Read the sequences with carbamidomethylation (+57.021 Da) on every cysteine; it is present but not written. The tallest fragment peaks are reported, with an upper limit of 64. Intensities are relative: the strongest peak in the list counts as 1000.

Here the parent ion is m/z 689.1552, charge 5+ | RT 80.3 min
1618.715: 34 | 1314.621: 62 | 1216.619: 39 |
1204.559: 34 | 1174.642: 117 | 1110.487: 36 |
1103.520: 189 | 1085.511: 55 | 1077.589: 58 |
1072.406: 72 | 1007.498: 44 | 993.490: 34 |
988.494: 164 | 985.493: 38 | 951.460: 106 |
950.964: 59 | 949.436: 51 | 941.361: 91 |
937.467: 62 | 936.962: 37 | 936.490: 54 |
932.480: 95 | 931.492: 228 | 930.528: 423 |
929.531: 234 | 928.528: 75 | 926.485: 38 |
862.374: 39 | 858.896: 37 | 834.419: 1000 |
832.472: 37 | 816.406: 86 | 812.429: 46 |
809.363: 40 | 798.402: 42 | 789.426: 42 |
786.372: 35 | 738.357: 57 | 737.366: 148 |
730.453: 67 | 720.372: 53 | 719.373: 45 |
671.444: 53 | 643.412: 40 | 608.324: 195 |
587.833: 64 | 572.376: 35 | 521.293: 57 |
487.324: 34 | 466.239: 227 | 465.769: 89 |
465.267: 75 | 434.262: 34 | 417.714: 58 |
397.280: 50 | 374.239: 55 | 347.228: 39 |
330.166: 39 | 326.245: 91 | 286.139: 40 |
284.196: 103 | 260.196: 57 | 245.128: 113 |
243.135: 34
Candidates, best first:
- IVLAVYDLHLNCDKESLEIIDGPPESSSSLK, probability 90%
Molecular formula: C151H245N37O52S; Theoretical neutral mass: 3440.7385 Da; Error: +0.3 ppm; Explained intensity: 46%; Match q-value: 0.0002; From protein: CUB domain-containing protein (JEQ12_011725, A0A836CSK9); Taxon: Ovis aries; Observed mass: 3440.740 Da
Peak annotations: 243.135 = int LE, 260.196 = y2, 284.196 = int VLA, 286.139 = int IDG, 326.245 = b3, 330.166 = int ESL, 347.228 = y3, 397.280 = b4, 417.714 = y8(2+), 434.262 = y4, 466.239 = y9(2+), 521.293 = y5, 608.324 = y6, 737.366 = y7, 816.406 = y8-18, 834.419 = y8, 988.494 = y10, 1007.498 = y19-17(2+), 1085.511 = y11-18, 1103.520 = y11
Probably co-isolated: TFYGLHEDFPSVVVVGLGK (3+), giving 374.239 = y4, 572.376 = y6, 671.444 = y7, 1110.487 = b9

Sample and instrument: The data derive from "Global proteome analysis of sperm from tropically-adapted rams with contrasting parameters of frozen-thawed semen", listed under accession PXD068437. The sample was prepared from Ovis aries. Conditions of this sample: strain: hair sheep. Proteins were proteolysed with trypsin. MS used: Q Exactive Plus.